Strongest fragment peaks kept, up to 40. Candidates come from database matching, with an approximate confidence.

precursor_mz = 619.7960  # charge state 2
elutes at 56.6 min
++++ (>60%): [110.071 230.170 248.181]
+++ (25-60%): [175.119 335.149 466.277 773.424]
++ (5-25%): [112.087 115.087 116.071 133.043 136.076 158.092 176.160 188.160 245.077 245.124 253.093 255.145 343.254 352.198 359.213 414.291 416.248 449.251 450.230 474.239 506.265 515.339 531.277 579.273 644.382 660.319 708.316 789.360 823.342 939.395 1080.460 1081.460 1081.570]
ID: (+229.16)-WDEETSSR [99%]
Modifications: a TMT 6/10/11-plex tag on the N-terminus
Formula: C49[13C]4H80N13[15N]O20
Calculated mass: 1237.5778 Da
Precursor error: -0.3 ppm
Share of listed intensity explained: 33%
Bonds covered: 5 of 7
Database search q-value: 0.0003
From protein: 1-phosphatidylinositol 4,5-bisphosphate phosphodiesterase beta-3 (PLCB3, Q01970)
Residues: 31-38
Species: Homo sapiens
Ion assignments: 175.119 [y1]; 450.230 [y4]; 579.273 [y5]; 708.316 [y6]; 823.342 [y7]; 416.248 [b1]; 531.277 [b2]; 660.319 [b3]; 789.360 [b4]; 158.092 [y1-NH3]; 245.124 [y2-NH3]; 112.087 [immonium R-NH3]; 230.170 [intact tag]
Another precursor seems to contribute: (+229.16)-LATEEPPPR/2 at m/z 619.85, with 414.291 [b2]; 466.277 [y4]; 515.339 [b3]; 644.382 [b4]; 773.424 [b5]

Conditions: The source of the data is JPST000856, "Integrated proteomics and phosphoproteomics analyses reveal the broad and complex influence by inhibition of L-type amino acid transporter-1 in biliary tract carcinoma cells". Sample origin: Homo sapiens. Cleaved with trypsin. The instrument in this experiment was Q Exactive.